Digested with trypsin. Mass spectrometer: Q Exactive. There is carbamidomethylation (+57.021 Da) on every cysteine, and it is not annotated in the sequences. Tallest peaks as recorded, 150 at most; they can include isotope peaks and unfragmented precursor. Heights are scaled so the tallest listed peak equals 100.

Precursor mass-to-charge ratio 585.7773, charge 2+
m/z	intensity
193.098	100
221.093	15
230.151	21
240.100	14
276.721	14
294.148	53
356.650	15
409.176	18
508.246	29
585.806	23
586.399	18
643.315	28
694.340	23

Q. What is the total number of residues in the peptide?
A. Residues: 10.

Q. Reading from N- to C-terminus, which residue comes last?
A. The residue is lysine (K).

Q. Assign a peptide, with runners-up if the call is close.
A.
  GYQQSVVDM[+15.9949]K (confidence 99%)

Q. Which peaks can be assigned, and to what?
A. 193.098 [a2] | 221.093 [b2] | 230.151 [y2-CH4SO] | 294.148 [y2] | 409.176 [y3] | 508.246 [y4] | 694.340 [y6]

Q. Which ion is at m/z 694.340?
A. At m/z 694.340: y6, corresponding to the last 6 residues (SVVDMK), charge 1+.

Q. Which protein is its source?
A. Secreted protein (THAPSDRAFT_2343, B8BU34, Thalassiosira pseudonana), residues 154 to 163.

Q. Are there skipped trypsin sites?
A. No missed sites.

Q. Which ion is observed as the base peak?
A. That's a2 at m/z 193.098, in other words the first 2 residues (GY), charge 1+, minus CO.